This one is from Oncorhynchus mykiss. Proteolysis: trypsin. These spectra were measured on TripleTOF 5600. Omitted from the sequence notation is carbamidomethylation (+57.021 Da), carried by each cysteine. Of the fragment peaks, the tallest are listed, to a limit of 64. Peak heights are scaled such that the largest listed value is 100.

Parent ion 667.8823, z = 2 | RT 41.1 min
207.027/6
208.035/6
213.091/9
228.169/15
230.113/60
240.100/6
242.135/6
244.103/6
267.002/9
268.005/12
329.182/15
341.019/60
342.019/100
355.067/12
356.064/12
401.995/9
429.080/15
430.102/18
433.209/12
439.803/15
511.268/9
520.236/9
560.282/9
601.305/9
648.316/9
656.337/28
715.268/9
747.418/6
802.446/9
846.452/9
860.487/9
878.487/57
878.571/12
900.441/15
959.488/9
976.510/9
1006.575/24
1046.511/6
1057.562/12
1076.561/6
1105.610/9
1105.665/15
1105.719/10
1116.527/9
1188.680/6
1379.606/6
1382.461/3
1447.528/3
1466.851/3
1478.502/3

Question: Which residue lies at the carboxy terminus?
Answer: Lysine (K).

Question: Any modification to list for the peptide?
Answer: Modifications to report: none.

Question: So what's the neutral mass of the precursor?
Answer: 1333.750 Da, the result of (m/z minus 1.00728) times 2.

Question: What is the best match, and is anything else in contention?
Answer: TQVKPTFSSVIK - 0.90

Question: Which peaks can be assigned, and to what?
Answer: 230.11 b(2) | 878.49 y(8) | 1006.58 y(9) | 329.18 b(3) | 1105.67 y(10) | 433.21 internal PTFS | 1057.56 b(10)-H2O | 213.09 b(2)-NH3 | 802.45 b(7) | 860.49 y(8)-H2O | 959.49 b(9)-NH3 | 976.51 b(9) | 1188.68 b(11)

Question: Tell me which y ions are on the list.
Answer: y8, y9 and y10.

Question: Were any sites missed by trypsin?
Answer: None.

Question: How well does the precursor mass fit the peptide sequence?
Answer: The calculated m/z comes out at 667.8876, for an error of -7.9 ppm.